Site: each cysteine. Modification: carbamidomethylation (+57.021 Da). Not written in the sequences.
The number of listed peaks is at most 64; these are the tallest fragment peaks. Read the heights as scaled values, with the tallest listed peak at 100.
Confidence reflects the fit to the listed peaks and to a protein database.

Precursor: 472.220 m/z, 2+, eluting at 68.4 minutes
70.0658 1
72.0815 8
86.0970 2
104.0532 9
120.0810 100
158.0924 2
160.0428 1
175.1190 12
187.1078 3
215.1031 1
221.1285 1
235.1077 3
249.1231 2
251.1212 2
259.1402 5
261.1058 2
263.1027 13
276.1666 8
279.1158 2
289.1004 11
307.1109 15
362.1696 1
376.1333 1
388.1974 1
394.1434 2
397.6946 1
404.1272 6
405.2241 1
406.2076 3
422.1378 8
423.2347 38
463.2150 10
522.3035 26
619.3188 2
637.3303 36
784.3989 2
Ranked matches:
1. [Formyl]-MFDVFTR | 80%
Neutral mass: 942.425 Da
Matched peaks:
175.1190	y1
276.1666	y2
423.2347	y3
522.3035	y4
637.3303	y5
784.3989	y6
160.0428	b1
307.1109	b2
422.1378	b3
158.0924	y1-NH3
259.1402	y2-NH3
405.2241	y3-H2O
406.2076	y3-NH3
619.3188	y5-H2O
289.1004	b2-H2O
404.1272	b3-H2O
279.1158	a2
394.1434	a3
463.2150	p-H2O^2+
187.1078	int. DV-CO
215.1031	int. DV
221.1285	int. FT-CO
235.1077	int. FD-CO
249.1231	int. FT
263.1027	int. FD
362.1696	int. FDV
72.0815	immonium V
104.0532	immonium M
120.0810	immonium F

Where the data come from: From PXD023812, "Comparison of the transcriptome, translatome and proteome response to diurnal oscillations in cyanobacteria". Species of origin: Synechocystis sp. PCC 6803 substr. GT-I. The study asks why oscillating transcription under day-night cycles does not translate into oscillating protein levels in cyanobacteria. Synechocystis sp. PCC 6803 was grown in a turbidostat photobioreactor under an artificial sinusoidal day-night light regime and sampled at five diurnal time points in duplicate. The runs are the shotgun proteomics layer of a transcriptome, translatome and proteome comparison. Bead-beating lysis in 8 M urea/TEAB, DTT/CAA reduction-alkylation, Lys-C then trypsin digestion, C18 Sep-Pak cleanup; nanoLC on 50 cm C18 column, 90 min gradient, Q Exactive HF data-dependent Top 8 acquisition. Sample details: strain: PCC 6803 substrain GT-I; material: cells; medium: BG-11; setting: turbidostat photobioreactor, artificial day-night light regime, 7% CO2. For digestion, trypsin was used. How were the spectra acquired? On Q Exactive HF, using HCD.